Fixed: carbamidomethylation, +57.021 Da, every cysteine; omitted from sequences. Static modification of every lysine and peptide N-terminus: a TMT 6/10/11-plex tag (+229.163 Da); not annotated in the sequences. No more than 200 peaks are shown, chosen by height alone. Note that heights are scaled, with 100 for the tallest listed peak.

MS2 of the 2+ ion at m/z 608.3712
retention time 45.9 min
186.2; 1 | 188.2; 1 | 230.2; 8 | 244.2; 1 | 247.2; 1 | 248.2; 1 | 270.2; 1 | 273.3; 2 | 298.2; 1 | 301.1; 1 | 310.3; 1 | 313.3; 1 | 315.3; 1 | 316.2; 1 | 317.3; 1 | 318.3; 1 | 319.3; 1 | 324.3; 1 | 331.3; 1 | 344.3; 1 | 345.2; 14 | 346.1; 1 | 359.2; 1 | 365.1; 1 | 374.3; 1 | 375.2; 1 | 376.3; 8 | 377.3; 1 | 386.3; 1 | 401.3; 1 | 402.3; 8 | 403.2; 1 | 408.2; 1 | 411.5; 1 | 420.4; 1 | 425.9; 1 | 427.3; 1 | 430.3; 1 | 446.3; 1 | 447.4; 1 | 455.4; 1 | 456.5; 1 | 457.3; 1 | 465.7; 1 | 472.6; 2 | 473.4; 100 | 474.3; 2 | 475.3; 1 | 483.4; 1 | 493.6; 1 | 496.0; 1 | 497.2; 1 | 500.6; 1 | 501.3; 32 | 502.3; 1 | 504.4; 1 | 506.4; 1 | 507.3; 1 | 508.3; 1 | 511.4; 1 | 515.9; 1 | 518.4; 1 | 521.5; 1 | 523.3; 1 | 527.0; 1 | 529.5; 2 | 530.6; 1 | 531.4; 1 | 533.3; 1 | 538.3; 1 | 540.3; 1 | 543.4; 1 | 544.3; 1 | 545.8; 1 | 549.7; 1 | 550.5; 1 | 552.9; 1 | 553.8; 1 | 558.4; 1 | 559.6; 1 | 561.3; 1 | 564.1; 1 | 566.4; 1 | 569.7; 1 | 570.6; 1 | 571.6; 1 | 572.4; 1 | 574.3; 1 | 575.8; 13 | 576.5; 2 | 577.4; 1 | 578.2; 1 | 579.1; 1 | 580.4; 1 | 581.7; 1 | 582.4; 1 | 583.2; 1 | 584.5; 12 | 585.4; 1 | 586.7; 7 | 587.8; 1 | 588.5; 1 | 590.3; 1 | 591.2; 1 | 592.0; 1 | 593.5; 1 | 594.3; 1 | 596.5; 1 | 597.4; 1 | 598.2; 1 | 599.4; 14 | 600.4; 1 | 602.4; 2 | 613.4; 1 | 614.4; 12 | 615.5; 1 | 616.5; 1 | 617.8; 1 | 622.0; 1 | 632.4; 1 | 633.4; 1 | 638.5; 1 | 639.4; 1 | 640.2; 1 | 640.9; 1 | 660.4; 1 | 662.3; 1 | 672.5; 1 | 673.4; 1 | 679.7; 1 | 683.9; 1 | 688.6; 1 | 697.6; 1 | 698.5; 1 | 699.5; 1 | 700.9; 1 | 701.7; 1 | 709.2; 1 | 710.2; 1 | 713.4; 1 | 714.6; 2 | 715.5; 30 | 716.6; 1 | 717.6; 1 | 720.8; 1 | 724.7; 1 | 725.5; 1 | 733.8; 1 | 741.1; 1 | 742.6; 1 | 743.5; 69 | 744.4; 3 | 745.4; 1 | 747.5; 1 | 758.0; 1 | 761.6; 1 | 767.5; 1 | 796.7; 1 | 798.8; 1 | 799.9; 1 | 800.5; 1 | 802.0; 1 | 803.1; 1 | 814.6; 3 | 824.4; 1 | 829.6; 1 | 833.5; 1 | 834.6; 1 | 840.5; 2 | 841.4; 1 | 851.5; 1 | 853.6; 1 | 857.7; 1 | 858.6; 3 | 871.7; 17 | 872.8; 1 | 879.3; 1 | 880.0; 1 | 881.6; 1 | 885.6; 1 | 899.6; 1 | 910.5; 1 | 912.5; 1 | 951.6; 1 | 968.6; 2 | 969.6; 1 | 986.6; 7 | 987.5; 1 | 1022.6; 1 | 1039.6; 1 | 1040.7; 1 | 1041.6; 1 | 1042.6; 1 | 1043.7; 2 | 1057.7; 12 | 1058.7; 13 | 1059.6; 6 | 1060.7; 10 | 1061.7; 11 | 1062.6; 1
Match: DGVLEPK [0.99]
Chemical formula: C49[13C]8H96N10[15N]2O16
Monoisotopic mass: 1214.7276 Da
Cleavages seen: 6 of 6
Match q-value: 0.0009
Species: Homo sapiens
Residues whose order the peaks leave open: none
Ions assigned: 376.3 -> y1; 602.4 -> y3; 715.5 -> y4; 814.6 -> y5; 871.7 -> y6; 345.2 -> b1; 402.3 -> b2; 501.3 -> b3; 614.4 -> b4; 743.5 -> b5; 584.5 -> y3-H2O; 473.4 -> y2 or a3; 599.4 -> precursor-H2O++; 377.3 -> y1 isotope; 403.2 -> b2 isotope; 502.3 -> b3 isotope; 585.4 -> y3-H2O isotope; 615.5 -> b4 isotope; 716.6 -> y4 isotope; 744.4 -> b5 isotope; 872.8 -> y6 isotope

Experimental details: This sample is of Homo sapiens origin. Sample details: run type: fraction series; strain: Jurkat; material: cells; health: T-cell acute lymphoblastic leukemia cell line; time: 4 hours; tmt channels: vehicle (DMSO) x3, ALV1 1 µM, ALV2 1 µM; fraction: 17. Enzymatic digestion was performed using trypsin. Mass spectrometer: Orbitrap Fusion Lumos. Fragmentation method: CID. Fragment tolerance: 0.5 m/z.